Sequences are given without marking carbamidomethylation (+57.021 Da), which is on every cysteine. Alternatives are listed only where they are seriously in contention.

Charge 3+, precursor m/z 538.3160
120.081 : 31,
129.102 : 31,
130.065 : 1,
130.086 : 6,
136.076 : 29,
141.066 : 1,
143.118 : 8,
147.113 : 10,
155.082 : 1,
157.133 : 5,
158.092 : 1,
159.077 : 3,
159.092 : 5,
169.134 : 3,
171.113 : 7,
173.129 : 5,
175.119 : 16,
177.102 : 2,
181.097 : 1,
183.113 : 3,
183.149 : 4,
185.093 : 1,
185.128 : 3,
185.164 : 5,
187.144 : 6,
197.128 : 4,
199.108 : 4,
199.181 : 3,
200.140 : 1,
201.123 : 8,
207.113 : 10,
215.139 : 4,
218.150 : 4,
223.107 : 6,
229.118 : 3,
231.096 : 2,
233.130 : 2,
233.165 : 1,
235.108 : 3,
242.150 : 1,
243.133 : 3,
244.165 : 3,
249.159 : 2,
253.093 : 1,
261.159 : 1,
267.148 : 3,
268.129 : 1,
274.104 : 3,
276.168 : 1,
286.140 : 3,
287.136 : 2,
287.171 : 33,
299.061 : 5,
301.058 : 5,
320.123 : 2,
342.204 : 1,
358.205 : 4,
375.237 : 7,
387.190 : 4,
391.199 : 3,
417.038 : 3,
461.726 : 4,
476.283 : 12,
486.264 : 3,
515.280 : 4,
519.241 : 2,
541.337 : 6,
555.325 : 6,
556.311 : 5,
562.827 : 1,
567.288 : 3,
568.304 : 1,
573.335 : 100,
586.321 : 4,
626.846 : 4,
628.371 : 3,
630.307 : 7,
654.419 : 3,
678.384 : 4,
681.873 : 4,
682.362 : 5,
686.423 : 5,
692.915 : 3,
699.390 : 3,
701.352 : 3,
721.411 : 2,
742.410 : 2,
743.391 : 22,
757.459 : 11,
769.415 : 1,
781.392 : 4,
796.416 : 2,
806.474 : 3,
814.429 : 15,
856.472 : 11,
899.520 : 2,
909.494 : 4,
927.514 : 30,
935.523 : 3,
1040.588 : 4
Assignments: 175.119 [y(1)], 375.237 [y(3)], 476.283 [y(4)], 573.335 [y(5)], 287.171 [y(5) 2+], 686.423 [y(6)], 757.459 [y(7)], 274.104 [b(3)], 387.190 [b(4)], 515.280 [b(5)], 630.307 [b(6)], 743.391 [b(7)], 856.472 [b(8)], 927.514 [b(9)], 1040.588 [b(10)], 158.092 [y(1)-NH3], 358.205 [y(3)-NH3], 555.325 [y(5)-H2O], 556.311 [y(5)-NH3], 909.494 [b(9)-H2O], 899.520 [a(9)], 157.133 [internal IA-CO], 171.113 [internal PT-CO], 173.129 [internal SI-CO], 181.097 [internal PT-H2O], 183.113 [internal SI-H2O], 185.128 [internal IA], 199.108 [internal PT], 201.123 [internal SI], 215.139 [internal EL-CO], 229.118 [internal DI], 243.133 [internal EL], 268.129 [internal PTS-H2O], 286.140 [internal PTS], 342.204 [internal DII]
Hits:
1) SGELKDIIAIPTSIR - 99%
PTMs: none | Formula: C71H125N19O23 | Theoretical neutral mass: 1611.9196 Da | Bonds covered: 11 of 14 | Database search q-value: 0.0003 | Observed mass: 1611.926 Da

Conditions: For digestion, trypsin was used. The technique used to fragment the peptides was HCD.